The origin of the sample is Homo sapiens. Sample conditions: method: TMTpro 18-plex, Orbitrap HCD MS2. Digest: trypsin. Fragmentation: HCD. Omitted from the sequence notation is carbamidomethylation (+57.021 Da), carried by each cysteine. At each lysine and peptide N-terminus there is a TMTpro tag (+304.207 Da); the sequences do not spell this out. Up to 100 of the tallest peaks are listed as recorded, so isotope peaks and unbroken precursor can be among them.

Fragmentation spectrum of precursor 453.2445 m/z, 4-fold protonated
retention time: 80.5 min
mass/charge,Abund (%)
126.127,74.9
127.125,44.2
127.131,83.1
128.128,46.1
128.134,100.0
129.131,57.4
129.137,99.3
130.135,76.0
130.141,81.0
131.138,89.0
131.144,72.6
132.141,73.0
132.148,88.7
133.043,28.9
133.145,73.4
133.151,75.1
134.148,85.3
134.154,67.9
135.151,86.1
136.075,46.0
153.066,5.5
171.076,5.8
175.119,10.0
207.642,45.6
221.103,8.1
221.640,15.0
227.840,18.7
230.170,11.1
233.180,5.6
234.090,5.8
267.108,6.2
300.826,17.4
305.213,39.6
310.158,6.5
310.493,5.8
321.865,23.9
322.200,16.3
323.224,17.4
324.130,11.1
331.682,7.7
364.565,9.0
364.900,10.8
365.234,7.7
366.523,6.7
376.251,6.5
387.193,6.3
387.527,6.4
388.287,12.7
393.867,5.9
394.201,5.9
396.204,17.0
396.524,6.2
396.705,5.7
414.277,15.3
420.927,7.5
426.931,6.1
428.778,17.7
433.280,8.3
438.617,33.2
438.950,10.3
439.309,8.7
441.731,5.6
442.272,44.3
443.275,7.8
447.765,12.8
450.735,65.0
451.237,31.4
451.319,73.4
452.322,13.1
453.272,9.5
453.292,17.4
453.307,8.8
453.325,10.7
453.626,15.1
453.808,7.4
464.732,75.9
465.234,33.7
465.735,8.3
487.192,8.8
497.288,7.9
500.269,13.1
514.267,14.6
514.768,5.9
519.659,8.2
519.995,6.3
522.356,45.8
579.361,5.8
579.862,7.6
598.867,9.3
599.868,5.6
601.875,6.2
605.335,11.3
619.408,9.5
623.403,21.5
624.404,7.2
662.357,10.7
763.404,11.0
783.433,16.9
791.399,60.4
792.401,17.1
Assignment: HYGEHVCTAK
Estimated probability: 99%
Molecular formula: C67[13C]14H126N18[15N]4O22S
Monoisotopic mass: 1808.9489 Da
Mass error: +0.0 ppm
Backbone bonds with an ion: 9 of 9
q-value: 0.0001
Protein: Myb-binding protein 1A (MYBBP1A, Q9BQG0)
Location: 332-341
Organism: Homo sapiens
Observed mass: 1808.949 Da
Stretches of unproven order: none
Fragment matches: reporter ion at 126.127 | reporter ion at 127.125 | reporter ion at 127.131 | reporter ion at 128.128 | reporter ion at 128.134 | reporter ion at 129.131 | reporter ion at 129.137 | reporter ion at 130.135 | reporter ion at 130.141 | reporter ion at 131.138 | reporter ion at 131.144 | reporter ion at 132.141 | reporter ion at 132.148 | immonium C(cam) at 133.043 | reporter ion at 133.145 | reporter ion at 133.151 | reporter ion at 134.148 | reporter ion at 134.154 | reporter ion at 135.151 | immonium Y at 136.075 | b1++ at 221.640 | EH internal at 267.108 | whole tag at 305.213 | b5+++ at 310.158 | b5+++ iso1 at 310.493 | GEH internal at 324.130 | b3++ at 331.682 | b4-H2O++ at 387.193 | b4++ at 396.204 | b7+++ at 396.524 | b4++ iso1 at 396.705 | a1 at 414.277 | b1 at 442.272 | b1 iso1 at 443.275 | y1 at 451.319 | y1 iso1 at 452.322 | b5++ at 464.732 | b5++ iso1 at 465.234 | b5++ iso2 at 465.735 | YGEH internal at 487.192 | b6++ at 514.267 | b6++ iso1 at 514.768 | y2 at 522.356 | b2 at 605.335 | y3 at 623.403 | y3 iso1 at 624.404 | b3 at 662.357 | a4 at 763.404 | y4 at 783.433 | b4 at 791.399 | b4 iso1 at 792.401